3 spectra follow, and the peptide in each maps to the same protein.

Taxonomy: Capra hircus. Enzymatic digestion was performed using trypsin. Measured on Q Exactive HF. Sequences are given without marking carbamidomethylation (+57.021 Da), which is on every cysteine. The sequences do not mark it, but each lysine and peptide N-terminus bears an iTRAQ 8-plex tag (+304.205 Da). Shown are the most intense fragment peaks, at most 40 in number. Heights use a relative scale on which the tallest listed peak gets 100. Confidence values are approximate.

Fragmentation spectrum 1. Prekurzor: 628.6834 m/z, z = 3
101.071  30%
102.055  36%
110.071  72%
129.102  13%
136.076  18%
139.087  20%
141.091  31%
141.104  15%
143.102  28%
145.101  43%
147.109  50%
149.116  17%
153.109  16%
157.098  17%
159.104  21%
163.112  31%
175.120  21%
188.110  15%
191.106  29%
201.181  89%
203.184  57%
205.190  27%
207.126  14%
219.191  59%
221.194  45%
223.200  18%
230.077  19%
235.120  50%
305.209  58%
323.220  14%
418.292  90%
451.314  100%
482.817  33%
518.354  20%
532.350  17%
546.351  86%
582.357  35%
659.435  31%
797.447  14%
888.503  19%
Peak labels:
y1 +K: 451.314
y2 +M: 582.357
y4 +NT: 797.447
b1 +I: 418.292
b2 +Q: 546.351
b3 +I: 659.435
a2: 518.354
imm. Q: 101.071
imm. E: 102.055
whole tag: 305.209
Suggested sequence: IQINNAENTMK (prob. 99%)

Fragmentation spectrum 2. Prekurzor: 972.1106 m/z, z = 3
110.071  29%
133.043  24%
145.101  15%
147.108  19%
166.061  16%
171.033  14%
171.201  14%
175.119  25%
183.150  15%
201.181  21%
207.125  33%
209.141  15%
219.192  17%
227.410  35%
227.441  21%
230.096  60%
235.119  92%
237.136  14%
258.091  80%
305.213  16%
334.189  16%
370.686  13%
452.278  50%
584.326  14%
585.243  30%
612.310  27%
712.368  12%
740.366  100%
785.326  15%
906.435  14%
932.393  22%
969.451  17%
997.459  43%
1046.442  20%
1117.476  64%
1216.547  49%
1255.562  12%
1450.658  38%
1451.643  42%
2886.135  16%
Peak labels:
y1 +R: 175.119
y4 +SCY: 585.243
y6 +AE: 785.326
y7 +F: 932.393
y8 +N: 1046.442
y9 +A: 1117.476
y10 +V: 1216.547
y12 +PH: 1450.658
b1 +F: 452.278
b2 +C: 612.310
b3 +Q: 740.366
b5 +PC: 997.459
a2: 584.326
a3: 712.368
int. PH-CO: 207.125
int. HV-CO: 209.141
int. PC-CO: 230.096
int. PH: 235.119
int. HV: 237.136
int. PC: 258.091
int. PHV: 334.189
imm. H: 110.071
imm. C(cam): 133.043
whole tag: 305.213
Suggested sequence: FCQPCPCPLPHVANFAESCYR (prob. 99%)

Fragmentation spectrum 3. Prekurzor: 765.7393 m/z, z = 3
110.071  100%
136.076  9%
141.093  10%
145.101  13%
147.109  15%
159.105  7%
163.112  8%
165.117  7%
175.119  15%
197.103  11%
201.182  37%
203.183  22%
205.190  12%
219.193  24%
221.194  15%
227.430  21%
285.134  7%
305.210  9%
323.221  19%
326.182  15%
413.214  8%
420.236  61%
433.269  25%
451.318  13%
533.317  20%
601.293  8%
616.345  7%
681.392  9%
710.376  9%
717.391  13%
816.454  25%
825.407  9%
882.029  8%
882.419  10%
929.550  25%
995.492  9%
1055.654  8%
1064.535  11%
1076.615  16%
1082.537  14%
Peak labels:
y1 +R: 175.119
y6: 616.345
y7 +T: 717.391
y8 +V: 816.454
y9 +I: 929.550
y10 +F: 1076.615
b1 +Q: 433.269
b3 +YN: 710.376
b4 +D: 825.407
b5 +G: 882.419
b6 +L: 995.492
b7 +S: 1082.537
y3-NH3: 326.182
y4-NH3: 413.214
b7-H2O: 1064.535
b8-H2O^2+: 601.293
int. HF: 285.134
imm. H: 110.071
imm. Y: 136.076
Suggested sequence: QYNDGLSHFIVTSVSPAR (prob. 99%)

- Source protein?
  Laminin subunit alpha-4 (LAMA4, A0A452FAG1).